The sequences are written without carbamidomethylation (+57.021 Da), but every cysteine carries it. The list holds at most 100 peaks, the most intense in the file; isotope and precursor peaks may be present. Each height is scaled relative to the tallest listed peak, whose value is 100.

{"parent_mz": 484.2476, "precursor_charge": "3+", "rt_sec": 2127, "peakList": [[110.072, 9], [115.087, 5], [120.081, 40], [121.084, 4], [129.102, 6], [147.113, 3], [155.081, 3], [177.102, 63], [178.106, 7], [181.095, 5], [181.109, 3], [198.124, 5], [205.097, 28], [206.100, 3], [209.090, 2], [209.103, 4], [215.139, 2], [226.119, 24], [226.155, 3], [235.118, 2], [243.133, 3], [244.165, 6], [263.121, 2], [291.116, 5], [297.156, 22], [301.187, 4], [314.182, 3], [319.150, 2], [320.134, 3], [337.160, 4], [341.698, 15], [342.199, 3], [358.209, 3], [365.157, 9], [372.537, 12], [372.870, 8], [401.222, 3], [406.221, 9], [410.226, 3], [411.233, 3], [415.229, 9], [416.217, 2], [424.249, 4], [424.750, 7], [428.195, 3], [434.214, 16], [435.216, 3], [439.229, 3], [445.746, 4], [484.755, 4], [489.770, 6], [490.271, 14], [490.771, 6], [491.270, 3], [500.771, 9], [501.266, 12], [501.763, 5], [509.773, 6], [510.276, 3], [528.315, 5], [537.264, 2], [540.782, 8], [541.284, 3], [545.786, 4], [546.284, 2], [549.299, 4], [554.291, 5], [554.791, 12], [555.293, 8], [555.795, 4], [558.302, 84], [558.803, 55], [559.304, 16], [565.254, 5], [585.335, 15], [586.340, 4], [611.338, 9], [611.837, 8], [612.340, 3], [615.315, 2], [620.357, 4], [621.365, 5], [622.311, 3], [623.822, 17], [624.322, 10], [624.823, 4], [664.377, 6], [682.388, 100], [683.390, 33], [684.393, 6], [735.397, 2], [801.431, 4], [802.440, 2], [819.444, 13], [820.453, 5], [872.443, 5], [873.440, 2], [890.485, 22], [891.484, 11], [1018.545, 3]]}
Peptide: GFMPQAHPGLGGGPK
Estimated confidence: 99%
Also possible: none
PTMs: none | Chemical formula: C65H99N19O17S | Calculated mass: 1449.7187 Da | Cleavages seen: 13 of 14 | Order taken from the database: G1-F2
Explained peaks:
682.388	y8
558.302	y12++
177.102	a2
558.803	y12++ isotope
120.081	imm. F
683.390	y8 isotope
205.097	b2
226.119	PQ internal
297.156	PQA internal
890.485	y10
623.822	y13++
434.214	PQAH internal
559.304	y12++ 2nd isotope
585.335	y7
341.698	y8++
819.444	y9
372.537	y12+++
501.266	y11-NH3++
891.484	y10 isotope
624.322	y13++ isotope
110.072	imm. H
415.229	y5
372.870	y12+++ isotope
178.106	a2 isotope
684.393	y8 2nd isotope
129.102	y1-H2O
244.165	y2
509.773	y11++
198.124	PQ-CO internal
820.453	y9 isotope
501.763	y11-NH3++ isotope
528.315	y6
586.340	y7 isotope
209.103	AH internal
121.084	imm. F isotope
624.823	y13++ 2nd isotope
337.160	QAH internal
301.187	y3
445.746	y10++
1018.545	y11
435.216	PQAH internal isotope
410.226	y9++
342.199	y8++ isotope
206.100	b2 isotope
510.276	y11++ isotope
428.195	MPQA internal
155.081	PG internal
358.209	y4
439.229	PGLGGG internal
181.109	AH-CO internal
147.113	y1
226.155	y2-H2O
235.118	HP internal
416.217	y13+++

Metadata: Species: Homo sapiens. Fragmentation mode: HCD.